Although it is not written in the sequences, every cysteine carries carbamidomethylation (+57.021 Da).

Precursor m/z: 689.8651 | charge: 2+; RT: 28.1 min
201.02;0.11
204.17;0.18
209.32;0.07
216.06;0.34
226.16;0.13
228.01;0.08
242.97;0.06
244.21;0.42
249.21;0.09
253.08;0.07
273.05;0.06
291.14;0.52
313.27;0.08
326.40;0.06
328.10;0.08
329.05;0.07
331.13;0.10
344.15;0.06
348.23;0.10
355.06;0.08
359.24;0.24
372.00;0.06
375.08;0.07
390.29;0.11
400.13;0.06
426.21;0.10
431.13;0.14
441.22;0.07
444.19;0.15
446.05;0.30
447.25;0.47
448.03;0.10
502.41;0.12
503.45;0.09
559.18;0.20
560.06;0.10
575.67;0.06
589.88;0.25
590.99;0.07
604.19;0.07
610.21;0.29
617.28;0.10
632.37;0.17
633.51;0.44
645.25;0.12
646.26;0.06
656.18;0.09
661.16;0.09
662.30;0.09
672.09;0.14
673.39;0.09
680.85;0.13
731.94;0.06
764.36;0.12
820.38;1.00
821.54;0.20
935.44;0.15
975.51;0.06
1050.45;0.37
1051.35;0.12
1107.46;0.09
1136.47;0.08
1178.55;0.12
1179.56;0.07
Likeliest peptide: ISKDDPLYGVSGK (99%)
Modified residues: none
Theoretical neutral mass: 1377.7140 Da
Precursor error: +1.2 ppm
Backbone bonds with an ion: 11 of 12
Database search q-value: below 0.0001
From protein: Putative uncharacterized protein YvcB (yvcB, O06966)
Interpreted peaks:
201.02;0.11 [b2]
204.17;0.18 [y2]
209.32;0.07 [none]
216.06;0.34 [none]
226.16;0.13 [none]
228.01;0.08 [none]
242.97;0.06 [none]
244.21;0.42 [none]
249.21;0.09 [none]
253.08;0.07 [none]
273.05;0.06 [y3-H2O]
291.14;0.52 [y3]
313.27;0.08 [none]
326.40;0.06 [none]
328.10;0.08 [none]
329.05;0.07 [none]
331.13;0.10 [none]
344.15;0.06 [none]
348.23;0.10 [none]
355.06;0.08 [none]
359.24;0.24 [none]
372.00;0.06 [none]
375.08;0.07 [none]
390.29;0.11 [y4]
400.13;0.06 [none]
426.21;0.10 [b4-H2O]
431.13;0.14 [none]
441.22;0.07 [none]
444.19;0.15 [b4]
446.05;0.30 [none]
447.25;0.47 [y5]
448.03;0.10 [none]
502.41;0.12 [none]
503.45;0.09 [none]
559.18;0.20 [b5]
560.06;0.10 [none]
575.67;0.06 [none]
589.88;0.25 [y11(2+)]
590.99;0.07 [none]
604.19;0.07 [none]
610.21;0.29 [y6]
617.28;0.10 [none]
632.37;0.17 [none]
633.51;0.44 [y12(2+)]
645.25;0.12 [none]
646.26;0.06 [none]
656.18;0.09 [b6]
661.16;0.09 [none]
662.30;0.09 [none]
672.09;0.14 [none]
673.39;0.09 [none]
680.85;0.13 [p-H2O(2+)]
731.94;0.06 [none]
764.36;0.12 [none]
820.38;1.00 [y8]
821.54;0.20 [y8 iso1]
935.44;0.15 [y9]
975.51;0.06 [none]
1050.45;0.37 [y10]
1051.35;0.12 [y10 iso1]
1107.46;0.09 [none]
1136.47;0.08 [none]
1178.55;0.12 [y11]
1179.56;0.07 [y11 iso1]

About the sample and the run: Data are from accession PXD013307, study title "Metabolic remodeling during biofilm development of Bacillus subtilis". In terms of species, the sample is from Bacillus subtilis subsp. subtilis NCIB 3610 = ATCC 6051 = DSM 10. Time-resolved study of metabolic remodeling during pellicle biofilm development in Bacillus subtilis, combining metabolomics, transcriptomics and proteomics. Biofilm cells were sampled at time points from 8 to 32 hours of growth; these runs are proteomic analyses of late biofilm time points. Experimental condition: strain: NCIB 3610; material: pellicle biofilm cells; time: 32 h. Protease for the digest: trypsin. Fragmentation was carried out by HCD. Fragment masses are of low resolution, good to about 0.5 m/z.